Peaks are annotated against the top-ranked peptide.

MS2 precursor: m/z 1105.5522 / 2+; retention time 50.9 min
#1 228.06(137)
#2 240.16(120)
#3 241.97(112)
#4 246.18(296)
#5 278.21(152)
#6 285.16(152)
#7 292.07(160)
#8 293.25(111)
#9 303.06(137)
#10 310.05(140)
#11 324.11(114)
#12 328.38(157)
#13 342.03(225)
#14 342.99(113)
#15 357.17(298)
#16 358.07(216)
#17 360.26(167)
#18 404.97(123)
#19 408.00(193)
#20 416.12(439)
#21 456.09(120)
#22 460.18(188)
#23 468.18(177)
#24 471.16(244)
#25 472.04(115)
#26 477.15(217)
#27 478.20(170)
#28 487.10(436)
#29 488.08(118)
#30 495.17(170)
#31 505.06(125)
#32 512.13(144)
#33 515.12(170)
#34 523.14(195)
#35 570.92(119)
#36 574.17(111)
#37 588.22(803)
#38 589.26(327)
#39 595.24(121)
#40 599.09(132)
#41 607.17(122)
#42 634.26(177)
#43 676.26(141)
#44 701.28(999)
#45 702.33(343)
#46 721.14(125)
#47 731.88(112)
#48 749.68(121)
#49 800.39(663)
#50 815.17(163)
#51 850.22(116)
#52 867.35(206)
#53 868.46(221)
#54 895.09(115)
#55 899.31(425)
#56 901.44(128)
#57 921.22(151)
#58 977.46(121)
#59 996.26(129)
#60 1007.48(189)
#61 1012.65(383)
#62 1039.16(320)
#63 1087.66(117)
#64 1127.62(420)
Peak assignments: y4 at 416.12; y5 at 487.10; y6 at 588.22; y7 at 701.28; y8 at 800.39; y9 at 899.31; y10 at 1012.65; y11 at 1127.62; b4 at 360.26; b5 at 523.14; b10 at 996.26; b5-H2O at 505.06; b6-H2O at 634.26; b8-H2O at 850.22; b9-H2O at 921.22; a5 at 495.17; b3-H2O or y2-H2O at 228.06; y2 or b3 at 246.18; b4-H2O or y3-NH3 at 342.03; y5 13C at 488.08; y6 13C at 589.26; y7 13C at 702.33
Match: GTSNYEDTAGSDIVVITAGIAR
Probability: 99%
Modified residues: none
Formula: C93H152N26O36
Theoretical neutral mass: 2209.0863 Da
Precursor error: +1.6 ppm
Matched intensity: 53%
Backbone bonds with an ion: 11 of 21
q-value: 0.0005
Taxon: Bacillus subtilis
Neutral mass: 2209.090 Da
Termini: one end was not made by the enzyme

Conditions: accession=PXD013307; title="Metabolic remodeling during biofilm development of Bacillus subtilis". The sample was sourced from Bacillus subtilis subsp. subtilis NCIB 3610 = ATCC 6051 = DSM 10. Sample conditions: strain: NCIB 3610; material: pellicle biofilm cells; time: 32 h. Digestion enzyme: trypsin. For these spectra the fragmentation method was HCD. Low-resolution MS/MS; allow 0.5 m/z on fragment masses.